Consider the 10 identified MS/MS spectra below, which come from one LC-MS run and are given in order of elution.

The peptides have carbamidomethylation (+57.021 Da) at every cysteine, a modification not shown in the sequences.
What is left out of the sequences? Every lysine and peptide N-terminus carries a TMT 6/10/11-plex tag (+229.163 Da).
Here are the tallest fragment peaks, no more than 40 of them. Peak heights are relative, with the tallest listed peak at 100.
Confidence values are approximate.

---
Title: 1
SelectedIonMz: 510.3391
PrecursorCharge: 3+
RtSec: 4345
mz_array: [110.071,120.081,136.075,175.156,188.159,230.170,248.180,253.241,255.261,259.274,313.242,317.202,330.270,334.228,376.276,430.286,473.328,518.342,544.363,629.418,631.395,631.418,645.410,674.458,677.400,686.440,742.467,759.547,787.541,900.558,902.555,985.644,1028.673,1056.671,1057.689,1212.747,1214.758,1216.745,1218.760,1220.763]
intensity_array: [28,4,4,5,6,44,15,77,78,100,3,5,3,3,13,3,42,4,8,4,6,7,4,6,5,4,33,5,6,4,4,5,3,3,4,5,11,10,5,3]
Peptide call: SKLPTAPK (prob. 99%)
Precursor error: -0.1 ppm | Taxon: Mytilus galloprovincialis
Fragment matches: 376.276 = y1; 473.328 = y2; 544.363 = y3; 645.410 = y4; 742.467 = y5; 317.202 = b1; 674.458 = b2; 787.541 = b3; 985.644 = b5; 1056.671 = b6; 759.547 = a3; 230.170 = tag ion

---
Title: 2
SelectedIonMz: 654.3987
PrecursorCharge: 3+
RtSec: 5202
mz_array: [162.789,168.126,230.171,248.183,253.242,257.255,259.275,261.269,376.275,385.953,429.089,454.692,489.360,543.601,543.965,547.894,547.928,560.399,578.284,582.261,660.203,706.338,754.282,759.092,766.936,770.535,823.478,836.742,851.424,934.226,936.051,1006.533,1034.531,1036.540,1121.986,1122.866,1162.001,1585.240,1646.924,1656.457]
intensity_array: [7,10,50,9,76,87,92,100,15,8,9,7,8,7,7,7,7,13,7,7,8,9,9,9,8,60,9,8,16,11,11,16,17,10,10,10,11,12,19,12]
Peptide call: TSCQAGKPLALK (prob. 90%)
Precursor error: -0.3 ppm | Taxon: Mytilus galloprovincialis
Fragment matches: 376.275 = y1; 489.360 = y2; 560.399 = y3; 770.535 = y5; 578.284 = b3; 706.338 = b4; 230.171 = tag ion

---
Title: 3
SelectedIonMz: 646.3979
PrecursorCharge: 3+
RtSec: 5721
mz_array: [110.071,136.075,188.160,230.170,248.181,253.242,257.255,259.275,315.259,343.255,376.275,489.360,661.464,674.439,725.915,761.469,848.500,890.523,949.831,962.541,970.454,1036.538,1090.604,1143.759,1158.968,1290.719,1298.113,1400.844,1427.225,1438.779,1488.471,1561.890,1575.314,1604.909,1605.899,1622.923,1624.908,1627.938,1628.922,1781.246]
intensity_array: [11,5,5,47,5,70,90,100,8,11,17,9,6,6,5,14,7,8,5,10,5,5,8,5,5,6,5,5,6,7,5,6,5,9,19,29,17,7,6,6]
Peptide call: IFKQNSSNALK (prob. 99%)
Precursor error: +0.2 ppm | Taxon: Mytilus galloprovincialis
Fragment matches: 376.275 = y1; 489.360 = y2; 674.439 = y4; 761.469 = y5; 848.500 = y6; 962.541 = y7; 1090.604 = y8; 343.255 = b1; 1561.890 = b10; 315.259 = a1; 230.170 = tag ion

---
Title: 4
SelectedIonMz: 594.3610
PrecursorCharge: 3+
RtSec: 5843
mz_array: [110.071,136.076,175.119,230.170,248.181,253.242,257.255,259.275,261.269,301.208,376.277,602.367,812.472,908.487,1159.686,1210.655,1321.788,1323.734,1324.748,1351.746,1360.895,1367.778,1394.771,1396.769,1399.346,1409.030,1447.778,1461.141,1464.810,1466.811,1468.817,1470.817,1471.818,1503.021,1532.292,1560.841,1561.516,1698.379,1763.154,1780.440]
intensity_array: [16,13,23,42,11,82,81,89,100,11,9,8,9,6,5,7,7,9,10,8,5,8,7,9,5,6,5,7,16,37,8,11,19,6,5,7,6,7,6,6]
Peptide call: ALTSLKSQGYVR (prob. 90%)
Precursor error: -0.1 ppm
Fragment matches: 175.119 = y1; 1367.778 = y10; 301.208 = b1; 602.367 = b4; 136.076 = imm Y; 230.170 = tag ion

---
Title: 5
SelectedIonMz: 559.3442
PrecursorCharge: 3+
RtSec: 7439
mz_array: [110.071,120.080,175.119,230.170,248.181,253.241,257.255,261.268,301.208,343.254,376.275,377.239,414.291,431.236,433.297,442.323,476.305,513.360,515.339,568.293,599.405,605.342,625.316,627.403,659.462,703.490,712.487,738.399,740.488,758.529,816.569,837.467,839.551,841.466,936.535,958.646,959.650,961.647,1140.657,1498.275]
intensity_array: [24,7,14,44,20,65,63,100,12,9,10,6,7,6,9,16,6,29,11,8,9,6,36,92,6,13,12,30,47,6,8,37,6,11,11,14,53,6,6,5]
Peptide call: LVANLVVLGHQQR (prob. 99%)
Precursor error: +0.7 ppm
Fragment matches: 175.119 = y1; 431.236 = y3; 568.293 = y4; 625.316 = y5; 738.399 = y6; 837.467 = y7; 936.535 = y8; 343.254 = b1; 442.323 = b2; 513.360 = b3; 627.403 = b4; 740.488 = b5; 839.551 = b6; 599.405 = a4; 712.487 = a5; 110.071 = imm H; 230.170 = tag ion

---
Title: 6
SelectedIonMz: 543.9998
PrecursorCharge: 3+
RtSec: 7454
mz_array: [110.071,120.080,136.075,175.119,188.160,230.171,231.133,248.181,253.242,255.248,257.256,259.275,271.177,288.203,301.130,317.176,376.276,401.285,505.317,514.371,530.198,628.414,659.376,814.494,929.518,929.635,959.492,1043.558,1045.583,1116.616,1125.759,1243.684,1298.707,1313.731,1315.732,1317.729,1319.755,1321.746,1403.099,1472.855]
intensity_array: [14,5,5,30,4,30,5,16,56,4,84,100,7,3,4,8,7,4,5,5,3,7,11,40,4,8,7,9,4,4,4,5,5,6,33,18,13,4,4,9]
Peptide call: KNDWNLLIR (prob. 99%)
Precursor error: +0.5 ppm | Taxon: Mytilus galloprovincialis
Fragment matches: 175.119 = y1; 288.203 = y2; 401.285 = y3; 514.371 = y4; 628.414 = y5; 814.494 = y6; 929.518 = y7; 1043.558 = y8; 1116.616 = b5; 271.177 = y2-NH3; 230.171 = tag ion

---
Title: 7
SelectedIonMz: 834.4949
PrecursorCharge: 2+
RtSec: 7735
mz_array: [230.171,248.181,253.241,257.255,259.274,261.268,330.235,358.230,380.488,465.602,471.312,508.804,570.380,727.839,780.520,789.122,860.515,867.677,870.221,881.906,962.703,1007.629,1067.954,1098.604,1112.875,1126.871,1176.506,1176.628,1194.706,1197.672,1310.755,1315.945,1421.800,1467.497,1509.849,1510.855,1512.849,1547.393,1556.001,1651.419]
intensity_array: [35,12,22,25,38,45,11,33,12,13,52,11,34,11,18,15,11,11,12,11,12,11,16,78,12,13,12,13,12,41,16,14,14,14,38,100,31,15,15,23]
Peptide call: QIVPIVQQQMVR (prob. 90%)
Precursor error: -0.2 ppm | Taxon: Mytilus galloprovincialis
Fragment matches: 1098.604 = y9; 1197.672 = y10; 1310.755 = y11; 358.230 = b1; 471.312 = b2; 570.380 = b3; 780.520 = b5; 330.235 = a1; 230.171 = tag ion

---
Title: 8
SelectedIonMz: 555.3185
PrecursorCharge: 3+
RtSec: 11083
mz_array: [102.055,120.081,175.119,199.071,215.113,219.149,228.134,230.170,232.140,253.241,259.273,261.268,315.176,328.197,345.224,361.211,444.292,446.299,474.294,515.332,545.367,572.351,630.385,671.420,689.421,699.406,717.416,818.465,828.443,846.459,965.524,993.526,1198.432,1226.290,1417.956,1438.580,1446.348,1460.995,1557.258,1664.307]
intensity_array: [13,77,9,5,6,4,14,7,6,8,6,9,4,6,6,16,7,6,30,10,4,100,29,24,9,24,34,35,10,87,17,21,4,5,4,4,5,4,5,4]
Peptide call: MLVGSEFVGAVIGR (prob. 99%)
Precursor error: +0.4 ppm | Taxon: Mytilus galloprovincialis
Fragment matches: 175.119 = y1; 232.140 = y2; 345.224 = y3; 444.292 = y4; 515.332 = y5; 572.351 = y6; 671.420 = y7; 361.211 = b1; 474.294 = b2; 630.385 = b4; 717.416 = b5; 846.459 = b6; 993.526 = b7; 215.113 = y2-NH3; 328.197 = y3-NH3; 699.406 = b5-H2O; 828.443 = b6-H2O; 446.299 = a2; 545.367 = a3; 689.421 = a5; 818.465 = a6; 228.134 = internal-VGA; 102.055 = imm E; 120.081 = imm F; 230.170 = tag ion

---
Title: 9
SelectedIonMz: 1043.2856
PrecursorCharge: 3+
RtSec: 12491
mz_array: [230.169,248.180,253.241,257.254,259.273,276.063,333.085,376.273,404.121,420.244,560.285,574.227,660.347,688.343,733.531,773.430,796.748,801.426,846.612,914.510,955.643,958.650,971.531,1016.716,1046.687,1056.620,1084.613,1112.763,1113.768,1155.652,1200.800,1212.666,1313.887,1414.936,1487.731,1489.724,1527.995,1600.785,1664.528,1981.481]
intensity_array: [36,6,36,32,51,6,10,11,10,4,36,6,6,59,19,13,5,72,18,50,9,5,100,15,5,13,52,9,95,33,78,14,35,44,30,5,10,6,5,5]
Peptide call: NTDQILGLAGCDLLTISPGLLKK (prob. 99%)
Precursor error: +1.8 ppm | Taxon: Mytilus galloprovincialis
Fragment matches: 376.273 = y1; 733.531 = y2; 846.612 = y3; 1016.716 = y5; 1113.768 = y6; 1200.800 = y7; 1313.887 = y8; 1414.936 = y9; 560.285 = b3; 688.343 = b4; 801.426 = b5; 914.510 = b6; 971.531 = b7; 1084.613 = b8; 1155.652 = b9; 1212.666 = b10; 1487.731 = b12; 660.347 = a4; 773.430 = a5; 1056.620 = a8; 276.063 = internal-CD; 333.085 = internal-GCD; 404.121 = internal-AGCD; 230.169 = tag ion

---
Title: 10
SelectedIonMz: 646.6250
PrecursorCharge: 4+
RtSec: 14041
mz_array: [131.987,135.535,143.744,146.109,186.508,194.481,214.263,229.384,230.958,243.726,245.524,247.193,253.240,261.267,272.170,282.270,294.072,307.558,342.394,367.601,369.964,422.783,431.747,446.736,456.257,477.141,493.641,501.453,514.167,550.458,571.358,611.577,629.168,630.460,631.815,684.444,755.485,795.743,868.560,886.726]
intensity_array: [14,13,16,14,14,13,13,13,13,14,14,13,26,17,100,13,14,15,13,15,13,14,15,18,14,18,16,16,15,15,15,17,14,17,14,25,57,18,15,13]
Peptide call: EVLLALVSLLSENKDNDPR (prob. 90%)
Precursor error: +0.9 ppm | Taxon: Mytilus galloprovincialis
Fragment matches: 272.170 = y2; 571.358 = b3; 684.444 = b4; 755.485 = b5; 868.560 = b6

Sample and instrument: Sample organism: Mytilus galloprovincialis. Sample conditions: run type: fraction series; material: gills; mixed conditions: control, solvent control (acetone) and TDCPP 10 µg/L at 7 and 28 days; extract: high pH reversed-phase peptide fraction; fraction: fraction 8. The proteins had been digested by trypsin. The spectra were recorded on LTQ Orbitrap Elite.